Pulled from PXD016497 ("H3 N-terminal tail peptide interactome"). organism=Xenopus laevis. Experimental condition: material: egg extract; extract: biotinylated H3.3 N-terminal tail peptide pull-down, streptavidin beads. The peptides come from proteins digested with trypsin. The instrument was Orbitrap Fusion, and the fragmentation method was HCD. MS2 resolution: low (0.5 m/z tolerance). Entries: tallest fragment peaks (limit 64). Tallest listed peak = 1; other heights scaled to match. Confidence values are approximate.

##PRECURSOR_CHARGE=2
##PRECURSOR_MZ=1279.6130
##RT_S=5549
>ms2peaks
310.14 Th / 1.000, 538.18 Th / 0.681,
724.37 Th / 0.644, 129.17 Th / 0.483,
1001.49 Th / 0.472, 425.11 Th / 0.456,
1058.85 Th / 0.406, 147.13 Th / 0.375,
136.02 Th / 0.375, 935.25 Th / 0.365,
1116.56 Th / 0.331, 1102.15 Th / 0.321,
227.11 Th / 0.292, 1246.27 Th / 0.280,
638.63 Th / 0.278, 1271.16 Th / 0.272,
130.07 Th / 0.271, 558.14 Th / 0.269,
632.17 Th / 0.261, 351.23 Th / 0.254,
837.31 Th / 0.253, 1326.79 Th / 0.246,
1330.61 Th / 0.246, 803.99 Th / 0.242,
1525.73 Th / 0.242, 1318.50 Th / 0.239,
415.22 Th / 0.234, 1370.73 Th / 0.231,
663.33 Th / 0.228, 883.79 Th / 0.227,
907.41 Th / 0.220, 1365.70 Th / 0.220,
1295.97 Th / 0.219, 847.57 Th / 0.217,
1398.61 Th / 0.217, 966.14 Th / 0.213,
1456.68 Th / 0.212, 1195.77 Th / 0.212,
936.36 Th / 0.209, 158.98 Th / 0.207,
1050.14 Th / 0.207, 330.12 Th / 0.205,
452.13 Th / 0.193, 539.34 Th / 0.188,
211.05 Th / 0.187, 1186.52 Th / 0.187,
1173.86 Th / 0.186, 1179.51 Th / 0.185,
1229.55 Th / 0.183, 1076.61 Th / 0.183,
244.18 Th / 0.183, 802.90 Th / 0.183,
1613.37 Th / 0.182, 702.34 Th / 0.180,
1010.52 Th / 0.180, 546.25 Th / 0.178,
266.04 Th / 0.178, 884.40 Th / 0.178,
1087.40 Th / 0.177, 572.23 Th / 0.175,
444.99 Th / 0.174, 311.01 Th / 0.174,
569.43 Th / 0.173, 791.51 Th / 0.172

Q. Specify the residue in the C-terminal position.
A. Lysine, written K.

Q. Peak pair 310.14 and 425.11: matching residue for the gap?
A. gap=114.97; residue=aspartate (D); residue mass=115.03

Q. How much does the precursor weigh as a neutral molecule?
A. First m/z − 1.00728, then × 2: 2557.211 Da.

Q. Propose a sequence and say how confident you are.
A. ITLDDAFQEKCDENVLWLDYK 0.99

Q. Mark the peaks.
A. 129.17 is y1-H2O, 136.02 is immonium Y, 147.13 is y1, 158.98 is immonium W, 310.14 is y2, 415.22 is a4, 425.11 is y3, 538.18 is y4, 539.34 is y4 13C, 558.14 is b5, 724.37 is y5, 837.31 is y6, 1058.85 is y17++, 1179.51 is y9, 1525.73 is y12

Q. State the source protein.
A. Pyruvate kinase (pkm.L, A0A8J1MGQ5), residues 201 to 221; it is shared, with other genes numbering 1.

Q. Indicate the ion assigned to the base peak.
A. That peak, m/z 310.14, is y2: the last 2 residues (YK), charge 1+.

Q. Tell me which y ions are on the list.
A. y1, y2, y3, y4, y5, y6, y9, y12 and y17.

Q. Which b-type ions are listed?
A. b5.